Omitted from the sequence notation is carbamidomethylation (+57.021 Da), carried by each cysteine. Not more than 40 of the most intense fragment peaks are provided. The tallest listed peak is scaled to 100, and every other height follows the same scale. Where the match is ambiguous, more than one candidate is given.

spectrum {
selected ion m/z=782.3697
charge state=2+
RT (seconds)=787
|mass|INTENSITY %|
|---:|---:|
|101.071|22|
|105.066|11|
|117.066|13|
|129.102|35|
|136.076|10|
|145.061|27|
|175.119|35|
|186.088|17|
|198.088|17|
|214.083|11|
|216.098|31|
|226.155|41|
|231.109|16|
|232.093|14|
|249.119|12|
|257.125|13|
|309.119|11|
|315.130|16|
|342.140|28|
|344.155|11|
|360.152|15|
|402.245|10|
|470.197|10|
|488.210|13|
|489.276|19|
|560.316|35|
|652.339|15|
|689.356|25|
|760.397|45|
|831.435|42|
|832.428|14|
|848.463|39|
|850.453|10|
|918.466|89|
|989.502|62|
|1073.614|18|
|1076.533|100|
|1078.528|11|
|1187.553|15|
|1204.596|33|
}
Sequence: SGSQQSASAAEASGGLR (99%)
Mods: none
Chemical formula: C60H102N22O27
Theoretical neutral mass: 1562.7285 Da
Mass error: -2.3 ppm
Bonds covered: 13 of 16
Source protein: Sphingosine 1-phosphate receptor 5 (S1PR5, Q9H228)
Taxon: Homo sapiens
Order not shown by the fragments: S1-G2, G14-L16
Ions assigned: 101.071 (Q immonium), 117.066 (a2), 145.061 (b2), 175.119 (y1), 198.088 (internal SQ-H2O), 214.083 (b3-H2O), 216.098 (internal SQ), 232.093 (b3), 257.125 (internal QQ), 342.140 (b4-H2O), 344.155 (internal SQQ), 360.152 (b4), 402.245 (y4), 470.197 (b5-H2O), 488.210 (b5), 489.276 (y5), 560.316 (y6), 689.356 (y7), 760.397 (y8), 831.435 (y9), 918.466 (y10), 989.502 (y11), 1076.533 (y12), 1187.553 (y13-NH3), 1204.596 (y13)
Likely also present: ANESSPKPVGPPPER [z=2] - 186.088 (b2), 315.130 (b3), 652.339 (y6), 848.463 (y8), 1073.614 (y10)

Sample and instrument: In terms of species, the sample is from Homo sapiens. MS2 fragmentation method: HCD.